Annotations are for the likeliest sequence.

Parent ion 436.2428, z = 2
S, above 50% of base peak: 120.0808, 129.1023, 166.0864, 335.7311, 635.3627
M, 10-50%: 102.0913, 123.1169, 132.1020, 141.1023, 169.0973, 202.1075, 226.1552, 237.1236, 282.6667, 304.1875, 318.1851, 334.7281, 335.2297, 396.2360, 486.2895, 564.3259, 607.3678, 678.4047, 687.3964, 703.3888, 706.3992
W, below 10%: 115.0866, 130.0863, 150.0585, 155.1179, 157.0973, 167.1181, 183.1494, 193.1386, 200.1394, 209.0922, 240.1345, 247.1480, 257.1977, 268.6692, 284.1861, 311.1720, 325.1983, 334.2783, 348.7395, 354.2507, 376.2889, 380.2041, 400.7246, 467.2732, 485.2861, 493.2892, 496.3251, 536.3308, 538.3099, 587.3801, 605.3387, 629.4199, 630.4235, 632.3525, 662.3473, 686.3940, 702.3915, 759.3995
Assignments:
| m/z | ion |
|---|---|
| 166.0864 | y1 |
| 237.1236 | y2 |
| 632.3525 | y6 |
| 703.3888 | y7 |
| 400.7246 | y8^2 |
| 169.0973 | b2 |
| 240.1345 | b3 |
| 396.2360 | b4 |
| 493.2892 | b5 |
| 247.1480 | b5^2 |
| 564.3259 | b6 |
| 282.6667 | b6^2 |
| 635.3627 | b7 |
| 318.1851 | b7^2 |
| 706.3992 | b8 |
| 141.1023 | a2 |
| 536.3308 | a6 |
| 607.3678 | a7 |
| 678.4047 | a8 |
| 311.1720 | int(PAAA) |
| 325.1983 | int(PAR) |
| 120.0808 | imm. F |
Proposed peptide: APARPAAAF, probability 99%
Modifications: none; Formula: C40H62N12O10; Calculated mass: 870.4712 Da; Mass error: -0.2 ppm; Intensity explained: 47%; Source protein: ATP-dependent RNA helicase TDRD9 (TDRD9, Q8NDG6); Residues: 62-70; Organism: Homo sapiens; Residues the ladder does not order: none

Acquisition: The sample material stems from Homo sapiens. Sample conditions: clinical group: metastatic ovarian cancer; extract: HLA class I immunopeptidome. No digest: the peptides were measured without adding a protease. Spectra from Orbitrap Eclipse, fragmentation method HCD.